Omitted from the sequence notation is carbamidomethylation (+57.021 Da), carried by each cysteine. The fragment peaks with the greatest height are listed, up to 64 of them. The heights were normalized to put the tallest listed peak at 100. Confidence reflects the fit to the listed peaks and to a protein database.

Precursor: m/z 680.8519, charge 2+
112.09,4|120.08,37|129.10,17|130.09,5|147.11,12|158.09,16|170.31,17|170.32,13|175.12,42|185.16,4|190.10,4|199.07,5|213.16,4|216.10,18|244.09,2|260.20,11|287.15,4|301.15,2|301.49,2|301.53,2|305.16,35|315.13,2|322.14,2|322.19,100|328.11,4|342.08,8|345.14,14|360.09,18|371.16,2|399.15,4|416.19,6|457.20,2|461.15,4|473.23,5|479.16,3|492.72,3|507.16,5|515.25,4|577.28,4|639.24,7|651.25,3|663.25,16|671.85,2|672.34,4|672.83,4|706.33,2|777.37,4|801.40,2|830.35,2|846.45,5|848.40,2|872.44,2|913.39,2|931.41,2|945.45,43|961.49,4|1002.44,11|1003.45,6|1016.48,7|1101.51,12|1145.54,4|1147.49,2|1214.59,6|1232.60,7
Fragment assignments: 147.11 [y1]; 260.20 [y2]; 846.45 [y8]; 961.49 [y9]; 1232.60 [y12]; 301.15 [b3]; 515.25 [b5]; 830.35 [b8]; 931.41 [b9]; 1002.44 [b10]; 1101.51 [b11]; 1214.59 [b12]; 129.10 [y1-H2O]; 130.09 [y1-NH3]; 322.19 [y6-NH3^2+]; 913.39 [b9-H2O]; 457.20 [b9-H2O^2+]; 492.72 [b10-H2O^2+]; 671.85 [parent-H2O^2+]; 672.34 [parent-NH3^2+]; 672.83 [parent-NH3^2+ iso1]
Possible identities:
1. KGDVDGEETAVLK [0.99]
Calculated monoisotopic mass: 1359.6882 Da; Error: +0.8 ppm; Cleavages seen: 9 of 12; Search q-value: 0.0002; Protein match: tRNA-dihydrouridine(16/17) synthase [NAD(P)(+)]-like (DUS1L, A0A8V1AID9); Residues: 472-484; Measured neutral mass: 1359.689 Da; Order taken from the database: G2-D3, G6-E8

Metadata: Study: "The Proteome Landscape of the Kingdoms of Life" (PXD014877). Recorded for this sample: organism: Gallus gallus; fraction: high-pH fraction 7. Digestion protease: trypsin. Spectra were acquired by HCD fragmentation; the instrument was Q Exactive.